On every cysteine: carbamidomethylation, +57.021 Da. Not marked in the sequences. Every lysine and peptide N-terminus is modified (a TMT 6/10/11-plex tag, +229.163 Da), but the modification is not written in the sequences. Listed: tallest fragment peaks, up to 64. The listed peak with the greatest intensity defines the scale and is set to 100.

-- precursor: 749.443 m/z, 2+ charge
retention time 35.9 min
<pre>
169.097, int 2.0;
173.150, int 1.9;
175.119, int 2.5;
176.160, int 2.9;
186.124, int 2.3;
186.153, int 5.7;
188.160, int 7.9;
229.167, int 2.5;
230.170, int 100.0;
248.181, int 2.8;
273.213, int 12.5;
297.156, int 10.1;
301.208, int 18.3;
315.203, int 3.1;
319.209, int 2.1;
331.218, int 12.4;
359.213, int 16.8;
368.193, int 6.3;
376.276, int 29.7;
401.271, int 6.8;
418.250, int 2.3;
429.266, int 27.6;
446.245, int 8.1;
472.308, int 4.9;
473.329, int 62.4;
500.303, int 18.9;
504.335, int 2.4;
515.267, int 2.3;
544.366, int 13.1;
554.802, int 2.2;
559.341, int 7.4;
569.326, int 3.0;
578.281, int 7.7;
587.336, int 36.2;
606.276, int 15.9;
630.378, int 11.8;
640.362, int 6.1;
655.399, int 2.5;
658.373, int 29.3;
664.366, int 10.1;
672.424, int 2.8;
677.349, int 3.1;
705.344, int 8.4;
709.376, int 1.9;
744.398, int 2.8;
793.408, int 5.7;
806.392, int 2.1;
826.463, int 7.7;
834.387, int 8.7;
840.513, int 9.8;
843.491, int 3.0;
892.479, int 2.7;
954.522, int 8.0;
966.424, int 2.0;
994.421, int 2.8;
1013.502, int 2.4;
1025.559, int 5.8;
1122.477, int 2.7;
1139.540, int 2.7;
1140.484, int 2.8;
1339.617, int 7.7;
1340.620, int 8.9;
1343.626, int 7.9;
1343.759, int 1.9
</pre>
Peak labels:
* 376.276 = y1+
* 473.329 = y2+
* 544.366 = y3+
* 672.424 = y4+
* 840.513 = y6+
* 301.208 = b1+
* 429.266 = b2+
* 500.303 = b3+
* 587.336 = b4+
* 658.373 = b5+
* 826.463 = b7+
* 954.522 = b8+
* 1025.559 = b9+
* 655.399 = y4-NH3+
* 569.326 = b4-H2O+
* 640.362 = b5-H2O+
* 273.213 = a1+
* 401.271 = a2+
* 472.308 = a3+
* 559.341 = a4+
* 630.378 = a5+
* 169.097 = internal-AP
* 297.156 = internal-PAQ
* 368.193 = internal-APAQ
* 230.170 = intact tag
Best match: AQASAPAQAPK - 0.99
Elemental formula: C60[13C]8H114N16[15N]2O19
Monoisotopic mass: 1496.8717 Da
Intensity explained: 70%
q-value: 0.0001
From protein: Large ribosomal subunit protein eL29 (Rpl29, P47915)
Protein positions: 135-145
Observed mass: 1496.871 Da
Further peaks fit a co-eluting peptide: ESCVECQK [z=2] - b2+ 446.245, y2+ 504.335, b3+ 606.276, y3+ 664.366, b4+ 705.344, y4+ 793.408, b5+ 834.387, y5+ 892.479, b6+ 994.421, b7+ 1122.477, y7+ 1139.540

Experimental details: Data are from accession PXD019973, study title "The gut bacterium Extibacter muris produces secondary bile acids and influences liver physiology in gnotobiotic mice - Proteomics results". The sample comes from Mus musculus. Recorded for this sample: material: liver. The protease here was trypsin. Instrument | Q Exactive HF.